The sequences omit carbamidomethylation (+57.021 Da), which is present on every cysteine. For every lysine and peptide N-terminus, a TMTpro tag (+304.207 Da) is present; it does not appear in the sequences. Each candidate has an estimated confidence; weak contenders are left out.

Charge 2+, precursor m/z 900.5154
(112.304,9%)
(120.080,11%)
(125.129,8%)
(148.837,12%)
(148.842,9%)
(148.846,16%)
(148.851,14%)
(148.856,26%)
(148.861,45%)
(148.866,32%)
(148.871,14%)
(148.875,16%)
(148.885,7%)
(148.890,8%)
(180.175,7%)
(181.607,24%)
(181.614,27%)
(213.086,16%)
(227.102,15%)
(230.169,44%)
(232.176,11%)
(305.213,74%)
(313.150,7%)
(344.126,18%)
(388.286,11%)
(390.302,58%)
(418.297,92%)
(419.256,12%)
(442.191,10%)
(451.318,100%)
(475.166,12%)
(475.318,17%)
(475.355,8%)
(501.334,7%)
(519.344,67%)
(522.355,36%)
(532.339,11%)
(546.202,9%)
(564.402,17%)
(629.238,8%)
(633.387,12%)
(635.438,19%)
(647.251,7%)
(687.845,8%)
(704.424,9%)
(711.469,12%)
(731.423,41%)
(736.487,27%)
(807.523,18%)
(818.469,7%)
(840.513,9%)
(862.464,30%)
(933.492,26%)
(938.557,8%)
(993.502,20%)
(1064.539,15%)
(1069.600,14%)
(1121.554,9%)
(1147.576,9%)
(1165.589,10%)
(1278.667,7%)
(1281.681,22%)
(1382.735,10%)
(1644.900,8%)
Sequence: ITPDMMATLAK - confident, 99%
Elemental formula: C67[13C]14H140N14[15N]4O22S2
Monoisotopic mass: 1799.0182 Da
Precursor error: -1.1 ppm
Source protein: Nuclear factor related to kappa-B-binding protein (NFRKB, Q6P4R8)
Taxon: Homo sapiens
Order not shown by the fragments: P3-D4
Fragment ions: 451.318: y1; 522.355: y2; 635.438: y3; 736.487: y4; 807.523: y5; 938.557: y6; 1069.600: y7; 1281.681: y9; 1382.735: y10; 418.297: b1; 519.344: b2; 731.423: b4; 862.464: b5; 993.502: b6; 1064.539: b7; 1165.589: b8; 1278.667: b9; 501.334: b2-H2O; 1147.576: b8-H2O; 390.302: a1; 213.086: int. PD; 344.126: int. PDM; 475.166: int. PDMM; 546.202: int. PDMMA; 647.251: int. PDMMAT; 305.213: tag ion

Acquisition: organism=Homo sapiens. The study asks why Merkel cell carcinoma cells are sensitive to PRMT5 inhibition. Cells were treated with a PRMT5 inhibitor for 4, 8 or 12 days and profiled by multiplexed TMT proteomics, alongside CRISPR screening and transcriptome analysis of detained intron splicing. Sample details: material: Merkel cell carcinoma cells. The digest was prepared with trypsin. Recorded with HCD fragmentation (instrument: Orbitrap Eclipse).